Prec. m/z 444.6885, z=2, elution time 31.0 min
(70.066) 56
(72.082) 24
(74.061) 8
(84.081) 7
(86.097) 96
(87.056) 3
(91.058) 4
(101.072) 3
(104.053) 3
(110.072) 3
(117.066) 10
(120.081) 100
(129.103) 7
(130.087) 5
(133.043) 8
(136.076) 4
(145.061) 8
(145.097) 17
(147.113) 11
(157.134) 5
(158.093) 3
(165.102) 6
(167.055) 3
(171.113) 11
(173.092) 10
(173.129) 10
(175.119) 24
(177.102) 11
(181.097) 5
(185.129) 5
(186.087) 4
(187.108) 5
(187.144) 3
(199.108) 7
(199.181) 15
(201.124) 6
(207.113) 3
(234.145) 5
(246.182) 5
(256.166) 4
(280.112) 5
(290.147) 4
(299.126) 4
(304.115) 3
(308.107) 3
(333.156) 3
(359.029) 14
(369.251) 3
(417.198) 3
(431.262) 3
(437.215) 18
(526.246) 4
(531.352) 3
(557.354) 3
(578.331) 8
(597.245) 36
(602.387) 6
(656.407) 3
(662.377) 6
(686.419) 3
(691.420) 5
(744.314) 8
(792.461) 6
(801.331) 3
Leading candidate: SGFC[Carbamidomethyl]FDR
Confidence: firm
Mods: carbamidomethylation on C4 | Precursor mass error: +3.2 ppm | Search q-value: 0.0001 | Neutral mass: 887.362 Da
Fragment assignments:
a(2) 117.07
imm(F) 120.08
imm(C(cam)) 133.04
b(2) 145.06
y(1)-NH3 158.09
y(1) 175.12
y(2) 290.15
y(4) 2+ 299.13
y(3) 437.22
y(4) 597.25
y(5) 744.31
y(6) 801.33

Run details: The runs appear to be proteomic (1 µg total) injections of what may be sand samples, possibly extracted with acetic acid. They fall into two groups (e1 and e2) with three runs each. Cleavage enzyme: trypsin. The method of fragmentation was HCD.